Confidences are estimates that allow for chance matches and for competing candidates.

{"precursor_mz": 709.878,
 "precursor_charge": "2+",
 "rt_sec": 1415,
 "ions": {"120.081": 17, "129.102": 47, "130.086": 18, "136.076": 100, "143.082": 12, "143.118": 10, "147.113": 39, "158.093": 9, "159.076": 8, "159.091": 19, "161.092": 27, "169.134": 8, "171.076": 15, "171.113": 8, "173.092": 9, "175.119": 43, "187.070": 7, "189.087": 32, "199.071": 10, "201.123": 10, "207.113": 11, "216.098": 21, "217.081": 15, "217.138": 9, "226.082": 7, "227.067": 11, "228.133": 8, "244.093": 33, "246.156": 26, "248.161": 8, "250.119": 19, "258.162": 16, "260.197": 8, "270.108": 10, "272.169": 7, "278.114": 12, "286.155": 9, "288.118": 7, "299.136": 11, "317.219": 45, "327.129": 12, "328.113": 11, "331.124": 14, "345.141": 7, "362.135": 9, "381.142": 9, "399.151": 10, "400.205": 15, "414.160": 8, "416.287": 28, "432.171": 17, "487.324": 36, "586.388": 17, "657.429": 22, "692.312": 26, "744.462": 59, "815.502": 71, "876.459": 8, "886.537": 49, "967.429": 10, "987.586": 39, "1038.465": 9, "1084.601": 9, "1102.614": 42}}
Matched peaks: y1-18 129.102; y1-17 130.086; int. AA 143.082; int. AV-28 143.118; y1 147.113; int. AS 159.076; a2 161.092; b2-18 171.076; int. AV 171.113; int. TA 173.092; b2 189.087; int. DT-18 199.071; int. SQ 216.098; int. DT 217.081; int. AVG 228.133; int. QD 244.093; y2 260.197; int. DTA-18 270.108; int. DTA 288.118; b3-18 299.136; y3 317.219; int. QDT-18 327.129; int. SQD 331.124; int. QDT 345.141; b4-18 414.160; y4 416.287; b4 432.171; y5 487.324; y6 586.388; y7 657.429; y8 744.462; y9 815.502; y10 886.537; y11 987.586; y12-18 1084.601; y12 1102.614
Candidates: {"TSQDTAASAVAVGLK": 0.99}
Modified residues: none
Formula: C59H103N17O23
Calculated mass: 1417.7413 Da
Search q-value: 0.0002
Residues whose order the peaks leave open: T1-S2

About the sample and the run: Sampled organism(s): Gallus gallus. Conditions of this sample: material: enrichment culture cell pellet from caecal digesta; treatment: 13C-labelled myo-inositol, 1 mM; dose: 1 mM; time: 8 hour incubation; medium: anaerobic minimal medium, 39 °C. The protease here was trypsin. Instrument: Q Exactive HF, HCD.